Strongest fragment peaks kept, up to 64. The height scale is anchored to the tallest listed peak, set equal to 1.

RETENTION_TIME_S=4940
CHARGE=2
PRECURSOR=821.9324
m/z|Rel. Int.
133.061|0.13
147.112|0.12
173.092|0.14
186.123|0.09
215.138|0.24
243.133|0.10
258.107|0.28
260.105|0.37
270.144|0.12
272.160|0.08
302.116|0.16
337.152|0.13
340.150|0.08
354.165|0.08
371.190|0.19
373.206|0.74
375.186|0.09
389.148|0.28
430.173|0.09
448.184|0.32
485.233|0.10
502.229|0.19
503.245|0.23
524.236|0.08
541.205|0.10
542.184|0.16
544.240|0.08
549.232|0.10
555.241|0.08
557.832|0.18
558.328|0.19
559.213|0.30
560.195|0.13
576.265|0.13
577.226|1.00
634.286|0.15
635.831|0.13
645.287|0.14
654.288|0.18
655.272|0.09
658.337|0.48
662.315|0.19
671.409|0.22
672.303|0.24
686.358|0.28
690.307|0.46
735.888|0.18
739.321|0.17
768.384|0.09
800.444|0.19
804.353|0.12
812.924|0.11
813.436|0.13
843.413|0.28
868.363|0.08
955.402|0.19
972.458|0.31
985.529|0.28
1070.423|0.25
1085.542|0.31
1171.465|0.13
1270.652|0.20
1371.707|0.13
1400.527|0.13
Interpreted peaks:
mz,ion
147.112,y(1)
173.092,b(2)
272.160,b(3)
373.206,b(4)
558.328,b(5)
635.831,b(12)^2
658.337,y(6)
671.409,b(6)
686.358,y(12)^2
735.888,y(13)^2
768.384,y(7)-H2O
800.444,b(7)
812.924,parent-H2O^2
843.413,y(8)
972.458,y(9)
985.529,b(9)
1085.542,y(10)
1270.652,b(12)
1371.707,y(12)
Call: TAVTK[+57.0215]LEGQPSTPEK
P(correct): 0.75

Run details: Experimental condition: organism: Synechococcus; treatment: cyanophage infection. The digestion used trypsin. MS instrument: Q Exactive | fragmentation: HCD.